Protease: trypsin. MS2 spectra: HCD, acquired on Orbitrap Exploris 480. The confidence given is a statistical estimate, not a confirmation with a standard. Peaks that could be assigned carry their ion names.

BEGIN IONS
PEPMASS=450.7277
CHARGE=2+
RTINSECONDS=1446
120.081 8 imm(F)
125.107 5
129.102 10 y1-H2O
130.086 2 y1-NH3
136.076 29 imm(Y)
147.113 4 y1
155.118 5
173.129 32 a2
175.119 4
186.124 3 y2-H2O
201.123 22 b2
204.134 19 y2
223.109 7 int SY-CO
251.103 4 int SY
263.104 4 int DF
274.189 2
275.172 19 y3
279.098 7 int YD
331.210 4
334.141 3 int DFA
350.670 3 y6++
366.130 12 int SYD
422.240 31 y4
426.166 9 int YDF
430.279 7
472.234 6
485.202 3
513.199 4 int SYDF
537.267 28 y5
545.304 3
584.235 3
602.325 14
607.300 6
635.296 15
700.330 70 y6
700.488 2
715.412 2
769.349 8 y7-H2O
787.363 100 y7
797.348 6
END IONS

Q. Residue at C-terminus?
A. K = lysine.

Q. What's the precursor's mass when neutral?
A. 899.441 Da, the result of (m/z minus 1.00728) times 2.

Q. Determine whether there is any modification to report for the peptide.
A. The answer is no.

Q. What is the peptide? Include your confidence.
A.
* LSYDFAGK	99%

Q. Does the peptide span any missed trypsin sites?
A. The peptide contains none.

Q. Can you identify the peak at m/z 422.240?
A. The ion y4 accounts for m/z 422.240: the last 4 residues (FAGK), charge 1+.

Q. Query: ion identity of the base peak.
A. m/z 787.363 = y7; the last 7 residues (SYDFAGK), charge 1+.